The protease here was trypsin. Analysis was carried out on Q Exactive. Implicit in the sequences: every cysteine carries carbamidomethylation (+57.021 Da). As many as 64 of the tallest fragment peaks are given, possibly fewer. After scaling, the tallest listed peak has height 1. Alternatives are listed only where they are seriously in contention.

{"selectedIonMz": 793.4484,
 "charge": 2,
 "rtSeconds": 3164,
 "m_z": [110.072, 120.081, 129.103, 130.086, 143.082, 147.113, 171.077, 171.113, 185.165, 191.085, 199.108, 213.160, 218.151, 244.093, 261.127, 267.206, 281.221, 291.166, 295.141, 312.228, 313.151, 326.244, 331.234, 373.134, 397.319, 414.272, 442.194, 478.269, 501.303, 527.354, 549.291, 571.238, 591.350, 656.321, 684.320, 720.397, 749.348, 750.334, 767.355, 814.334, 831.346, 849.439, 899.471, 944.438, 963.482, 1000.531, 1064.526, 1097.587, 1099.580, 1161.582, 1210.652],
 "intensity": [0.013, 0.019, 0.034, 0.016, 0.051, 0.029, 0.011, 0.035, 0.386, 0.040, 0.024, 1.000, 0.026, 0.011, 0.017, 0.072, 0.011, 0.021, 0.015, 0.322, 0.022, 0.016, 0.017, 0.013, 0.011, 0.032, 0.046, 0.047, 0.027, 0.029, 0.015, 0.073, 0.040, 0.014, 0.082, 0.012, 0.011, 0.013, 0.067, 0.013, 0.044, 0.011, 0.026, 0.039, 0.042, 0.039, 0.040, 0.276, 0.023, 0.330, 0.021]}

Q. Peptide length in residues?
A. 14 residues long.

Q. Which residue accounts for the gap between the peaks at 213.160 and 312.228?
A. Subtraction gives 99.068, which matches the residue mass of valine (V) (99.068).

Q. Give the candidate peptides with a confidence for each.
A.
1. VLVIPTNEELM(ox)IAK [high, 99%]

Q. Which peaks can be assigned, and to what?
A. 129.103 y1-H2O | 130.086 y1-NH3 | 147.113 y1 | 171.113 internal-PT-CO | 185.165 a2 | 199.108 internal-PT | 213.160 b2 | 218.151 y2 | 244.093 internal-NE | 261.127 internal-LM(ox) | 295.141 internal-PTN-H2O | 312.228 b3 | 313.151 internal-PTN | 326.244 internal-LVI | 331.234 y3 | 373.134 internal-NEE | 414.272 y4-CH4SO | 442.194 internal-PTNE | 478.269 y4 | 527.354 y5-CH4SO | 571.238 internal-PTNEE | 591.350 y5 | 684.320 internal-PTNEEL | 720.397 y6 | 849.439 y7 | 963.482 y8 | 1000.531 y9-CH4SO | 1064.526 y9 | 1097.587 y10-CH4SO | 1161.582 y10

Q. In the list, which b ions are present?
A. b2 and b3.

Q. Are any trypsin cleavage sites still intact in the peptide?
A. It has none.